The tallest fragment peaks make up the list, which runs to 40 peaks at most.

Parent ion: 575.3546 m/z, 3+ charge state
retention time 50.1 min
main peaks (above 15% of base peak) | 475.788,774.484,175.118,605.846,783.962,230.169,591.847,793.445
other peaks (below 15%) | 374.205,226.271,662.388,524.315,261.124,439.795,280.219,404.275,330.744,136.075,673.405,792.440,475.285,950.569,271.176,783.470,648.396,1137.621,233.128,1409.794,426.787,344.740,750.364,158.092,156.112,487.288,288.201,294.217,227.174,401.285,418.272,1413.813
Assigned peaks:
136.075 Y immonium
158.092 y1-17
175.118 y1
227.174 int. II
230.169 cleaved tag
233.128 int. PY-28
261.124 int. PY
271.176 y2-17
288.201 y2
294.217 b1^2
344.740 b2^2
374.205 int. PYI
401.285 y3
418.272 b3^2
475.788 b4^2
487.288 int. PYII
524.315 b5^2
605.846 b6^2
662.388 b7^2
774.484 y6
950.569 b4
1137.621 y9
Shortlist: {"[TMT6plex]-K[TMT6plex]TFDPYIIIR": "99%"}
Monoisotopic mass: 1723.0438 Da; Backbone bonds with an ion: 9 of 9; Source protein: KRR1 small subunit processome component homolog (KRR1, Q13601); Position in protein: 106-115; Taxon: Homo sapiens; Observed mass: 1723.042 Da; Residues the ladder does not order: none

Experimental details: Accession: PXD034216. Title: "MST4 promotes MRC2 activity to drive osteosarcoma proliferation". Sample source (organism): Homo sapiens. The sample: strain: SaOS-2; material: osteosarcoma cells; tmt mix: MST4 overexpression and empty vector control, three replicates each. The sample was digested using trypsin. Acquisition details: instrument Orbitrap Fusion, fragmentation HCD.